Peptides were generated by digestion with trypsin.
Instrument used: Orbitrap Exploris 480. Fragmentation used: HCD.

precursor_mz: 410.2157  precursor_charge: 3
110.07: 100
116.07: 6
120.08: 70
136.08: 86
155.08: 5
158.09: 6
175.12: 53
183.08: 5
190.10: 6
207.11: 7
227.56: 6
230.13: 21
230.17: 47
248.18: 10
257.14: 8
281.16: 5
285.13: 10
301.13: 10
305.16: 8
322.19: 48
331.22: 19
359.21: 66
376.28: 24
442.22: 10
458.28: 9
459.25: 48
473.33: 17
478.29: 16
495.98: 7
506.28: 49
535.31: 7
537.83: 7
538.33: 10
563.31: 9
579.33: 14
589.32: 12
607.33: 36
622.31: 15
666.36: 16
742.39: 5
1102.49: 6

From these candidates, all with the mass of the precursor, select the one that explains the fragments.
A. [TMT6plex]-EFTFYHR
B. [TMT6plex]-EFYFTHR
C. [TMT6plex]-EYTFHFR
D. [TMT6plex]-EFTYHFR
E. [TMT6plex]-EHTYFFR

Choose D, [TMT6plex]-EFTYHFR.

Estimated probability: 0.99
Labelled peaks: imm H at 110.07; imm Y at 136.08; imm F at 120.08; b1 at 359.21; y1 at 175.12; b2 at 506.28; y3 at 459.25; y2 at 322.19; tag ion at 230.17; b3 at 607.33; y3 2+ at 230.13; a1 at 331.22; a2 at 478.29; y4 at 622.31; a3 at 579.33; b3-H2O at 589.32; internal HF at 285.13; internal YH at 301.13; y3-NH3 at 442.22; internal HF-CO at 257.14; y2-NH3 at 305.16; y1-NH3 at 158.09